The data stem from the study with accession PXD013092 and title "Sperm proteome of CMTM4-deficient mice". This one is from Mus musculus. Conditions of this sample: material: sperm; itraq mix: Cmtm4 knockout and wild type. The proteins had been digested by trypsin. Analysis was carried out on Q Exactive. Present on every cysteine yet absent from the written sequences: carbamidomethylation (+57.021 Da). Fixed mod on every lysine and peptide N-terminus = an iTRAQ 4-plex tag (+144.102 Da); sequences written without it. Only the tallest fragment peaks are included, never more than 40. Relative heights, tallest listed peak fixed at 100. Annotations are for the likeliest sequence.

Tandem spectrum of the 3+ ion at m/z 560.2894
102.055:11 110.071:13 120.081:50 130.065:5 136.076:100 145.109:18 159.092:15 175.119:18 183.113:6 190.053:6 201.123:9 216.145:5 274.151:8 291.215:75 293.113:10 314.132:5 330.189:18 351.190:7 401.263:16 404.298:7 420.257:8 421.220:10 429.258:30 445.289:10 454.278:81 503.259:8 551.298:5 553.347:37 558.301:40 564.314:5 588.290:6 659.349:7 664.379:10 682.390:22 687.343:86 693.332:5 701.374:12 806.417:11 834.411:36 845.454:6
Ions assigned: y1 +K (291.215), y2 +Y (454.278), y3 +V (553.347), y4 +E (682.390), y5 +Y (845.454), b1 +A (216.145), b2 +N (330.189), b3 +V (429.258), b4 +E (558.301), b5 +E (687.343), b6 +F (834.411), y4-18 (664.379), a3 (401.263), a5 (659.349), a6 (806.417), internal-YE (293.113), immonium E (102.055), immonium F (120.081), immonium Y (136.076), whole tag (145.109)
Peptide matches:
#1 ANVEEFYEVYK - 0.99
Modified residues: only the fixed ones
Molecular formula: C73[13C]6H115N15[15N]2O23
Monoisotopic mass: 1677.8494 Da
Backbone bonds with an ion: 10 of 10
Source protein: Nucleoside diphosphate kinase homolog 7 (Nme7, Q9QXL8)
Protein positions: 298-308
Taxon: Mus musculus
Stretches of unproven order: none